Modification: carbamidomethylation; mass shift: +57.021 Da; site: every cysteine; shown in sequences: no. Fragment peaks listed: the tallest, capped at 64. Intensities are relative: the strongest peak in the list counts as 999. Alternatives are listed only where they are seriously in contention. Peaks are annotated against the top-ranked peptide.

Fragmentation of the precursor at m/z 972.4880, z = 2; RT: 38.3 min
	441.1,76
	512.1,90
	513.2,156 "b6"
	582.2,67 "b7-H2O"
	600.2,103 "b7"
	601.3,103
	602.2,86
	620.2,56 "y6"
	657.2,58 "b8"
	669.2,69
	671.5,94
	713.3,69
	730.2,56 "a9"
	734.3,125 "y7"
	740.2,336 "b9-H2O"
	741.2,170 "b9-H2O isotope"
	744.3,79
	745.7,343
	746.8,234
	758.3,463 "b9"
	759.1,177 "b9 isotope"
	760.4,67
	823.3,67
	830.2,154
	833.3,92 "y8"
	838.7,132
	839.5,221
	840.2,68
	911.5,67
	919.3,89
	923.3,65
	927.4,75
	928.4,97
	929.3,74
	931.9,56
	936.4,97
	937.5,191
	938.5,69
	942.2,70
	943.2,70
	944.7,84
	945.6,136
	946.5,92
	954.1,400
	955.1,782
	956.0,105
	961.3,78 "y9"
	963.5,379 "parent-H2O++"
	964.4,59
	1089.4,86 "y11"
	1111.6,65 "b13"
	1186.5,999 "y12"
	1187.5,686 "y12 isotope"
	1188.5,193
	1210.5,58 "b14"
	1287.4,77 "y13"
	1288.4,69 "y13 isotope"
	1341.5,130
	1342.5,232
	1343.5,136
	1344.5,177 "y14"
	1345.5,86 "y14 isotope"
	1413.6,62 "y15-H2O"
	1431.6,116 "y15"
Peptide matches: {"DALAAASGTPGAQVNSGEVTK": "99%"}
Mods: none; Molecular formula: C80H134N24O32; Precursor error: +1.0 ppm; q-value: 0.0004

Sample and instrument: Peptides were generated by digestion with trypsin. Fragmentation technique: CID. Low-resolution MS/MS; allow 0.5 m/z on fragment masses.